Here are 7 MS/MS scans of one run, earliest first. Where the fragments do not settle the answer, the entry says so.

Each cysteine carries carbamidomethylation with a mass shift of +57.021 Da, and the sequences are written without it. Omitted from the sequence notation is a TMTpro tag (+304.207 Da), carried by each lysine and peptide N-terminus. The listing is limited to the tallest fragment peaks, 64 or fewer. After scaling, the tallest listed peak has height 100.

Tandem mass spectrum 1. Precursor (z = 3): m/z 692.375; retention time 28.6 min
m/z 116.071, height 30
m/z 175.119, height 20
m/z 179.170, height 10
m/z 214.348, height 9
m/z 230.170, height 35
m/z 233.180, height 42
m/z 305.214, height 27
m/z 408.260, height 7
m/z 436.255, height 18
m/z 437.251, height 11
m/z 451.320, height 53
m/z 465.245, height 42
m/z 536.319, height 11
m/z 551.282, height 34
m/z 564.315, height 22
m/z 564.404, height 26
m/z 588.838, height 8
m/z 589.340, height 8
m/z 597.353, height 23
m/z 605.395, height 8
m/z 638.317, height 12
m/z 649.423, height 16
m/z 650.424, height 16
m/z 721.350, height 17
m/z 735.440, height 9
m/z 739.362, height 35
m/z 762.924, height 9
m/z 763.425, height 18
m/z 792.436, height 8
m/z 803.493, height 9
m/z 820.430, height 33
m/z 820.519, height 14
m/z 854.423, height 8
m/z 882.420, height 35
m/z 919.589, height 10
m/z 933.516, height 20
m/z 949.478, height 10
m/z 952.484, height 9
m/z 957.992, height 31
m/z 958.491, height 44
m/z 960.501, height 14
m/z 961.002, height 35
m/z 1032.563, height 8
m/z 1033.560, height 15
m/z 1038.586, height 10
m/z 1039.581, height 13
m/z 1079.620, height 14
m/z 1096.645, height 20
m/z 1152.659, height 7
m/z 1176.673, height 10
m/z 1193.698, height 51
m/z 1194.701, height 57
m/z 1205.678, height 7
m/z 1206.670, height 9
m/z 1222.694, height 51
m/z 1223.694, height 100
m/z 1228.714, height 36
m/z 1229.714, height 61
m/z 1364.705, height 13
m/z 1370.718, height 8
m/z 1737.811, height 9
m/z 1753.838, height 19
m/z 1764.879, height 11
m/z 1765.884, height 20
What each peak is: y6 (1096.645), y7 (1193.698), y7++ (597.353), y10++ (762.924), y11++ (820.430), b1 (436.255), b2 (551.282), b3 (638.317), b4 (739.362), b5 (882.420), y6-NH3 (1079.620), y7-NH3 (1176.673), y7-NH3++ (588.838), b4-H2O (721.350), a1 (408.260), a5 (854.423), tag ion (305.214), y7-NH3++ 13C (589.340), y7 13C (1194.701)
Assignment: MDSTE[+14.0157]PPYSQKR[+14.0157]
Posterior probability: 90%
Chemical formula: C78[13C]14H149N19[15N]4O28S; Intensity explained: 30%; Order taken from the database: P7-R12

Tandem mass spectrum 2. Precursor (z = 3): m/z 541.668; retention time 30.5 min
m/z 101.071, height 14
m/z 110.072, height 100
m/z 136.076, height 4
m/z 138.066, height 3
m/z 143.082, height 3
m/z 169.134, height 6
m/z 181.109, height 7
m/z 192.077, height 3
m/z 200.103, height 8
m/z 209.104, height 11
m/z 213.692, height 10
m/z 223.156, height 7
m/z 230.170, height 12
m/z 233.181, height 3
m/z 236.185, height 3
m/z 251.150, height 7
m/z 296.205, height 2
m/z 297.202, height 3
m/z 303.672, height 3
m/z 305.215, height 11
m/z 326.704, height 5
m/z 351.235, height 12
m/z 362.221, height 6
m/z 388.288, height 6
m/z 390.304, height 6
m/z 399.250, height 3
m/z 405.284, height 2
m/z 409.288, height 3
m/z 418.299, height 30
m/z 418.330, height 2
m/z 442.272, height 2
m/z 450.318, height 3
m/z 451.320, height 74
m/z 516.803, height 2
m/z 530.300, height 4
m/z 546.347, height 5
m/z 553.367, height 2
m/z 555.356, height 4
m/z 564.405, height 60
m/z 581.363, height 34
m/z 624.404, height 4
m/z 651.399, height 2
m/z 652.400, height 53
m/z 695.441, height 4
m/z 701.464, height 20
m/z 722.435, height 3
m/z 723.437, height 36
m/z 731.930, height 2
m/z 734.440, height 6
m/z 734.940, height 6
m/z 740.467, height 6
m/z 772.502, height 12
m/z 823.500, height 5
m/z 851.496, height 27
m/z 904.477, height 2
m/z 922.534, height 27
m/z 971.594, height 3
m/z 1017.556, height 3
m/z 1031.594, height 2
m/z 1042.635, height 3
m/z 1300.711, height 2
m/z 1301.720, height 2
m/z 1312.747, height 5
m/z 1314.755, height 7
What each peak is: y1 (451.320), y2 (564.405), y3 (701.464), y3++ (351.235), y4 (772.502), y6 (971.594), y7 (1042.635), b1 (418.299), b2 (581.363), b3 (652.400), b4 (723.437), b5 (851.496), b6 (922.534), b7++ (530.300), y5-NH3++ (442.272), a1 (390.304), a2 (553.367), a3 (624.404), a4 (695.441), a5 (823.500), internal AA (143.082), internal AH-CO (181.109), internal AQ (200.103), internal AH (209.104), internal HL-CO (223.156), internal HL (251.150), immonium Q (101.071), immonium H (110.072), immonium Y (136.076), tag ion (305.215)
Assignment: LYAAQAHLK
Posterior probability: 99%
Chemical formula: C63[13C]14H125N15[15N]4O18; Intensity explained: 81%; Order taken from the database: none

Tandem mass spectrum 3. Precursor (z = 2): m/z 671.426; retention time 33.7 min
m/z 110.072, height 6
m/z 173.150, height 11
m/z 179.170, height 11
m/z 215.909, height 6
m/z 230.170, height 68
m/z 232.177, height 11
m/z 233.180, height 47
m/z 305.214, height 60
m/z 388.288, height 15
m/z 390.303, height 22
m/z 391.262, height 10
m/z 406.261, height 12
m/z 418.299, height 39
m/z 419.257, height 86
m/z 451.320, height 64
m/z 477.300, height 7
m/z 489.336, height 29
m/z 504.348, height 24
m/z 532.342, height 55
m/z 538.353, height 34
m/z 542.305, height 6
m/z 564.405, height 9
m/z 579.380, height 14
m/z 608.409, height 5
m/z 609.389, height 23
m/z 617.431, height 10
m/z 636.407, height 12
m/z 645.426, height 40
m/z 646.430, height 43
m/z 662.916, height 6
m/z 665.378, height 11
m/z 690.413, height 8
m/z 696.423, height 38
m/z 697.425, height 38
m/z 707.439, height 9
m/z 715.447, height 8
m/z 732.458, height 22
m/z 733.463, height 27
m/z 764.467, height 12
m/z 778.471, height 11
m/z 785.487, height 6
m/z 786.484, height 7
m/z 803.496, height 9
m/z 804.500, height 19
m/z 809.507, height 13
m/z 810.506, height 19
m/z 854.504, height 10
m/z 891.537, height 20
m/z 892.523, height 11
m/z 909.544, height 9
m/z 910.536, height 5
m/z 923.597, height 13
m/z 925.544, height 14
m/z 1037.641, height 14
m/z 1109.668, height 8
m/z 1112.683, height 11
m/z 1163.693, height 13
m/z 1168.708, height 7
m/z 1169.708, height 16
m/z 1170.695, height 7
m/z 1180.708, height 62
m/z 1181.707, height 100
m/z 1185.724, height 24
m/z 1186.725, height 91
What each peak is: y1 (451.320), y3 (609.389), y4 (696.423), y5 (809.507), b2 (532.342), b3 (645.426), b4 (732.458), a2 (504.348), a3 (617.431), tag ion (305.214), b3 13C (646.430), y4 13C (697.425), b4 13C (733.463), y5 13C (810.506)
Assignment: QVISSAK as its M+1 isotope
Posterior probability: 20%
Competing matches: QIVSSAK as its M+1 isotope (10%); QIVSASK as its M+1 isotope (5%); something else (65%)
The order of two neighbouring residues is in doubt.

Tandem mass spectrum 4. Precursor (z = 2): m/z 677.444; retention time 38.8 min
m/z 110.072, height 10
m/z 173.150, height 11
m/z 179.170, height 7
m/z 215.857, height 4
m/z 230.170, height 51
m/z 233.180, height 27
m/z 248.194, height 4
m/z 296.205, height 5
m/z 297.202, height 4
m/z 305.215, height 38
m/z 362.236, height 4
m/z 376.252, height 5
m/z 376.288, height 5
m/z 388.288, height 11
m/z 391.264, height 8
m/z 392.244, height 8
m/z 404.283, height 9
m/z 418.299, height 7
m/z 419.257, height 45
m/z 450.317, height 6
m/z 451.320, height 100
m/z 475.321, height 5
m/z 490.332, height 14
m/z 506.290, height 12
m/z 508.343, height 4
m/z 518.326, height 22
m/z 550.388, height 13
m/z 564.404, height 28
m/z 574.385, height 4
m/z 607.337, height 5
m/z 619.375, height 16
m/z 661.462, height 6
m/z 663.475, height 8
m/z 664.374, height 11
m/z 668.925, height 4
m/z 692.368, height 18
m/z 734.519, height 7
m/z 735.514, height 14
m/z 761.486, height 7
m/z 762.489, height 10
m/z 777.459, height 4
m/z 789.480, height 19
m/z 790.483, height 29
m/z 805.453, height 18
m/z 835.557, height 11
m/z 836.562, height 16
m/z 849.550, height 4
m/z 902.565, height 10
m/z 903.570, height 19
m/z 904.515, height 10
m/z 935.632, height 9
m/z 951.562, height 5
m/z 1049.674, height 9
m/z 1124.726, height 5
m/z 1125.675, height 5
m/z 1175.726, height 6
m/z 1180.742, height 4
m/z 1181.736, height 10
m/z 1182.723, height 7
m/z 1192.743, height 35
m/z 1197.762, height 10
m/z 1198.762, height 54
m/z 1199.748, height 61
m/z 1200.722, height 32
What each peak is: y1 (451.320), y2 (564.404), y5 (835.557), b1 (419.257), b2 (518.326), b3 (619.375), b5 (789.480), b6 (902.565), a1 (391.264), a2 (490.332), a5 (761.486), tag ion (305.215), a5 13C (762.489), b5 13C (790.483), y5 13C (836.562), b6 13C (903.570)
Assignment: NVTGLLK as its M+1 isotope
Posterior probability: 95%
Chemical formula: C49[13C]14H111N11[15N]4O16; Intensity explained: 40%; Order taken from the database: G4-L5

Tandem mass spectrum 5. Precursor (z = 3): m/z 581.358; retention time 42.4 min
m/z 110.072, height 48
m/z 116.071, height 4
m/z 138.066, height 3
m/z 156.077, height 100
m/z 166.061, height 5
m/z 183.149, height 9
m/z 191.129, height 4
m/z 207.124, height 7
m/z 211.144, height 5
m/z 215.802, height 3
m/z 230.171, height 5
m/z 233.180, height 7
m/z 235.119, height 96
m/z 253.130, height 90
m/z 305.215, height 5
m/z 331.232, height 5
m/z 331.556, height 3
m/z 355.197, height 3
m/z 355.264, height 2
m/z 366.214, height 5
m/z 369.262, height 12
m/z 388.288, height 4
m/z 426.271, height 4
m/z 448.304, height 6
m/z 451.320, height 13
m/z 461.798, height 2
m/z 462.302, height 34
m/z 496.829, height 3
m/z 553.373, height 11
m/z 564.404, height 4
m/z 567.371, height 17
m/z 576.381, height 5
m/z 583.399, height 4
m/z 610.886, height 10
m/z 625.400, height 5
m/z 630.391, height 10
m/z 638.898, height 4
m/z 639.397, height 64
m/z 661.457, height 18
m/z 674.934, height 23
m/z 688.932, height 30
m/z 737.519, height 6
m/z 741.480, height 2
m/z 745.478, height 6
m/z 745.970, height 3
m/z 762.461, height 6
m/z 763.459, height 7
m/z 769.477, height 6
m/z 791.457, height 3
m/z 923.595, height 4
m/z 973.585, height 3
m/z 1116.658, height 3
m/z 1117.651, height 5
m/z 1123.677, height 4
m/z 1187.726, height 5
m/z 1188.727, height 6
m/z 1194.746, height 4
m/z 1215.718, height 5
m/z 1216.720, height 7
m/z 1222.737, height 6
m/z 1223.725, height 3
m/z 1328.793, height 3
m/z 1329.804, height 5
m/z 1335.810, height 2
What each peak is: y1 (156.077), y2 (253.130), y3 (366.214), b1 (737.519), b1++ (369.262), b2 (923.595), b2++ (462.302), b4++ (567.371), b5++ (610.886), b6++ (639.397), b7++ (688.932), b8++ (745.478), y1-H2O (138.066), y2-H2O (235.119), b6-H2O++ (630.391), internal PI-CO (183.149), internal PI (211.144), internal PISG (355.197), immonium H (110.072), tag ion (305.215)
Assignment: KWPISGVLPH
Posterior probability: 99%
Chemical formula: C71[13C]14H134N16[15N]4O18; Intensity explained: 70%; Order taken from the database: P3-I4

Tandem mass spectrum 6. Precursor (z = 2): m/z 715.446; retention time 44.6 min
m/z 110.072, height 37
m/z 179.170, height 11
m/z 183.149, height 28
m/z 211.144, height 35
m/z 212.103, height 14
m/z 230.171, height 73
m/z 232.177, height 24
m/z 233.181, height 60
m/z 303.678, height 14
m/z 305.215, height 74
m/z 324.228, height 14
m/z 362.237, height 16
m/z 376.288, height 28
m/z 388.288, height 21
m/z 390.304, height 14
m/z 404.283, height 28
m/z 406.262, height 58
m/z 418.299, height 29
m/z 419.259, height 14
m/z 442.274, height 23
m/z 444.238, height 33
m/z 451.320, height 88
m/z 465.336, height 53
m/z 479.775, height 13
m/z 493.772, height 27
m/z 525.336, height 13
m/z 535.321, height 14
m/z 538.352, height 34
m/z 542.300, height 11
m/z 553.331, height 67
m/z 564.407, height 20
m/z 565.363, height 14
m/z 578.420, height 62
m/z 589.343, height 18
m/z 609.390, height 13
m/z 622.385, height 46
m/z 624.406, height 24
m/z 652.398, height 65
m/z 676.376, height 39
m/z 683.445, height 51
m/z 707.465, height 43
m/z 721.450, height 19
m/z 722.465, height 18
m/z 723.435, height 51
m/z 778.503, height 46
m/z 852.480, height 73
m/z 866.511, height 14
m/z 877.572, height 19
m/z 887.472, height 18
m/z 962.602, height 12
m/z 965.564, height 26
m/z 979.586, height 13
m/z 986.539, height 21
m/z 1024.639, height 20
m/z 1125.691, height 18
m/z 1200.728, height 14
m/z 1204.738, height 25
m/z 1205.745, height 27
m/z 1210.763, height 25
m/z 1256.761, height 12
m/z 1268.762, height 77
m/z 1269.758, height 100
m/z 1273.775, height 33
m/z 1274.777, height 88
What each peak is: y1 (451.320), y2 (564.407), y3 (707.465), y4 (778.503), y5 (877.572), y6 (1024.639), b1 (406.262), b2 (553.331), b3 (652.398), b4 (723.435), b6 (979.586), b2-H2O (535.321), a2 (525.336), a3 (624.406), tag ion (305.215)
Assignment: TFVAE[+14.0157]LK
Posterior probability: 30%
Competing matches: FTVAE[+14.0157]LK (25%); something else (45%)
The order of two neighbouring residues is in doubt.

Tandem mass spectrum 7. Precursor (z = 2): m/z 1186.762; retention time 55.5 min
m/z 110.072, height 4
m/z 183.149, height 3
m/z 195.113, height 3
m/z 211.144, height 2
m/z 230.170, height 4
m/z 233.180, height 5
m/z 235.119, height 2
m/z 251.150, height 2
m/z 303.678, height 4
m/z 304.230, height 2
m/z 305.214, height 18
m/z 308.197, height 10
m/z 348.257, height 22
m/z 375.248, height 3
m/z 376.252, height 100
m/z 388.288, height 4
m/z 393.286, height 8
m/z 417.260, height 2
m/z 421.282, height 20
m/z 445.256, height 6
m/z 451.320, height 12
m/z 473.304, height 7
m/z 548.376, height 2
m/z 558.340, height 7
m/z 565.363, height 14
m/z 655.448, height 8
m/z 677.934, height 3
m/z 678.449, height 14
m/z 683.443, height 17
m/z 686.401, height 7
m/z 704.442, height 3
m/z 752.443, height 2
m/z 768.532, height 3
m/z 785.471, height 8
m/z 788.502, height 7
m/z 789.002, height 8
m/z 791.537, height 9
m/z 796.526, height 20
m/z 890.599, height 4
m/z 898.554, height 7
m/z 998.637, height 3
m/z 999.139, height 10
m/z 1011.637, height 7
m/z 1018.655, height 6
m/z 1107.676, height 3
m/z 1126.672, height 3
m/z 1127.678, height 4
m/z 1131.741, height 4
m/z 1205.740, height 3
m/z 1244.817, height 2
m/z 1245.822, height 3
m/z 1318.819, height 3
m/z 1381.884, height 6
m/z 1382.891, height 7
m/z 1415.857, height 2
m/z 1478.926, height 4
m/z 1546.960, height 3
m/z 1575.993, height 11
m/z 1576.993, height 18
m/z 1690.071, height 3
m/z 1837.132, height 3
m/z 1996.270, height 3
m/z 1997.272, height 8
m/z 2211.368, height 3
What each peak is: y1 (451.320), y2 (565.363), y3 (678.449), y4 (791.537), y5 (890.599), y6 (1018.655), y7 (1131.741), y8 (1244.817), y9 (1381.884), y10 (1478.926), y11 (1575.993), y11++ (788.502), y15 (1996.270), y15++ (998.637), b1 (376.252), b2 (473.304), b4 (683.443), b5 (796.526), b8 (1127.678), a1 (348.257), a4 (655.448), a5 (768.532), internal PI-CO (183.149), internal PP (195.113), internal PI (211.144), internal PH (235.119), internal HL (251.150), internal PPI (308.197), internal PPIL (421.282), internal LPPH (445.256), internal PPHLL (558.340), internal PPHLLQ (686.401), immonium H (110.072), tag ion (305.214), y11++ 13C (789.002), y15++ 13C (999.139), y8 13C (1245.822), y9 13C (1382.891), y11 13C (1576.993), y15 13C (1997.272)
Assignment: APPILPPHLLQVILNK as its M+1 isotope
Posterior probability: 99%
Chemical formula: C101[13C]14H193N23[15N]4O25; Intensity explained: 82%; Order taken from the database: P3-I4

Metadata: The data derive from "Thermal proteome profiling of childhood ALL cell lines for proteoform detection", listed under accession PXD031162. This sample is of Homo sapiens origin. Sample conditions: material: cells; health: childhood B cell precursor acute lymphoblastic leukemia; extract: soluble protein after heat treatment; fraction: 56. Proteins were subjected to digestion with trypsin. The peptide ions were fragmented by HCD; the mass spectrometer was Q Exactive HF.